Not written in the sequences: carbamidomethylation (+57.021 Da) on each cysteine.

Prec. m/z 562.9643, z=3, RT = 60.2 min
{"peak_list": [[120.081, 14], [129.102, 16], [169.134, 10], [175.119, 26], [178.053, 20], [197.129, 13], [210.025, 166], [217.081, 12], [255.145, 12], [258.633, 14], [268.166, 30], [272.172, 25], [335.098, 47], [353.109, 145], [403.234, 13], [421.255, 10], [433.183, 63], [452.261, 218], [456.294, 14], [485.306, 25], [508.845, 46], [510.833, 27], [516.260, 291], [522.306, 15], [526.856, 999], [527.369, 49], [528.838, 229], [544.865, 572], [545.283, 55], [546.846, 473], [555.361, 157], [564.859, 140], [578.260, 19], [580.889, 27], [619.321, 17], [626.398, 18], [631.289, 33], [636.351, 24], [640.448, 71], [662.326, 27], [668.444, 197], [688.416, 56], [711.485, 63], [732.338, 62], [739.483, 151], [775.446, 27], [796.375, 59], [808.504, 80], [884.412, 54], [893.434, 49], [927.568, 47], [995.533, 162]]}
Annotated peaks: {"175.12": "y1", "272.17": "y2", "516.26": "y4", "258.63": "y4(2+)", "631.29": "y5", "732.34": "y6", "456.29": "b4", "555.36": "b5", "668.44": "b6", "739.48": "b7", "255.15": "y2-NH3", "452.26": "y4-CH4SO", "884.41": "y8-CH4SO", "808.50": "b8-H2O", "527.37": "a5", "640.45": "a6", "711.49": "a7"}
First choice: IRVSVLASETDPM(ox)PR 99%
Molecular formula: C71H123N21O24S
Calculated monoisotopic mass: 1685.8771 Da
Cleavages seen: 9 of 14
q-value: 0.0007
From protein: YdbS-like PH domain-containing protein (CHLRE_01g025350v5, A0A2K3E6F2)
Residues: 144-158
Taxon: Chlamydomonas reinhardtii
Residues whose order the peaks leave open: I1-S4, S8-E9, P12-M13

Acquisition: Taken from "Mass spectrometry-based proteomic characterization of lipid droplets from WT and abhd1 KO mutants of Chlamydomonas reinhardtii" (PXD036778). The biological source of the sample is Chlamydomonas reinhardtii. Conditions of this sample: material: isolated lipid droplets; treatment: nitrogen starvation; genotype: abhd1-1 knockout. enzyme=trypsin. Instrument | Q Exactive HF.